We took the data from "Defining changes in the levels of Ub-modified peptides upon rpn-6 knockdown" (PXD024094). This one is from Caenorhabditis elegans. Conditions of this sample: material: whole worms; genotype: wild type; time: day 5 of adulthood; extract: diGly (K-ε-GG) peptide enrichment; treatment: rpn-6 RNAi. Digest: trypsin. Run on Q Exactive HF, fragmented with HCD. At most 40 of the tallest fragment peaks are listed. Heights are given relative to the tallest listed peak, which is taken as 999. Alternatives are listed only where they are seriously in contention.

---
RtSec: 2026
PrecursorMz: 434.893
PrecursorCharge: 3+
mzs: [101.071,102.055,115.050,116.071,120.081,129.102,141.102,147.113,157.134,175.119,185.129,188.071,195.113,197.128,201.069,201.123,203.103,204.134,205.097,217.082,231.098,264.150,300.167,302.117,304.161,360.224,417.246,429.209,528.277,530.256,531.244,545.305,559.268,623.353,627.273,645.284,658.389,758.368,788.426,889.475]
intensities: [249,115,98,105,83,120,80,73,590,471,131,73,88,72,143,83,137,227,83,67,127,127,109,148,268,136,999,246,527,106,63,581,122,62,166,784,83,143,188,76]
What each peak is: y1 175.119, y2 304.161, y3 417.246, y4 545.305, y5 658.389, b2 300.167, b3 429.209, b4 530.256, b5 645.284, b6 758.368, y4-NH3 528.277, y4-H2O²⁺ 264.150, b5-H2O 627.273, int. ET-CO 203.103, int. TD 217.082, int. ET 231.098, imm. Q 101.071, imm. E 102.055
Likeliest peptide: K[GG]GETDLQLER [confident]
Formula: C53H91N17O21
Calculated monoisotopic mass: 1301.6575 Da
Backbone bonds with an ion: 8 of 9
Protein: Tubulin beta-2 chain (tbb-2, P52275)
Protein positions: 37-46
Observed mass: 1301.657 Da
Peptide ends: one end was not made by the enzyme